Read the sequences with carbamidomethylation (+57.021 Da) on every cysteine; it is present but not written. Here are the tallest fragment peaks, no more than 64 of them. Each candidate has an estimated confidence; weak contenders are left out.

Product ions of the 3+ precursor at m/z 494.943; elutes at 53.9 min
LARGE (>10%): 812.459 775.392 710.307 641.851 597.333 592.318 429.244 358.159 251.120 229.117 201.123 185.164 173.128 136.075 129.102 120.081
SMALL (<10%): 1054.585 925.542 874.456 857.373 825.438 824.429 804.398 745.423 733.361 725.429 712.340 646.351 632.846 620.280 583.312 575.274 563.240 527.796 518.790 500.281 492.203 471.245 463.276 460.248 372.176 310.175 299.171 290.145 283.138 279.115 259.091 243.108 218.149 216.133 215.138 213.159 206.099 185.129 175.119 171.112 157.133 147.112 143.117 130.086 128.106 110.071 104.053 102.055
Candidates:
  SLVEELSKPAPNAK: high
Modified residues: none; Share of listed intensity explained: 66%; Cleavages seen: 10 of 13; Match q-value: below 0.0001; Measured neutral mass: 1481.807 Da; Residues whose order the peaks leave open: S1-L2, P11-N12
Peak assignments:
mz,ion
102.055,imm(E)
129.102,y(1)-H2O
130.086,y(1)-NH3
147.112,y(1)
173.128,a(2)
201.123,b(2)
216.133,int SK
218.149,y(2)
229.117,int VE
259.091,int EE
283.138,int APN
299.171,y(6)^2
358.159,int VEE
372.176,int EEL
429.244,y(4)
463.276,y(9)^2
471.245,int LVEE
500.281,y(5)
518.790,b(10)-H2O^2
527.796,b(10)^2
583.312,y(11)-H2O^2
592.318,y(11)^2
597.333,y(6)
632.846,y(12)-H2O^2
641.851,y(12)^2
725.429,y(7)
812.459,y(8)
925.542,y(9)
Looks chimeric with: IVSLDVEGR, charge 2, m/z 494.28; its peaks: y(1) 175.119, b(2) 213.159, y(4) 460.248, y(5) 575.274, y(7) 775.392, y(8) 874.456

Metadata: The sample under study is from Marchantia polymorpha. Conditions of this sample: run type: fraction series; material: thallus with rhizoids; pooled conditions: Tak-1, Tak-2, Mpfer-1, Mpmri-1; extract: strong cation exchange fractionation; fraction: SCX fraction 8. The sample was digested using trypsin. Which instrument and fragmentation? Q Exactive Plus and HCD.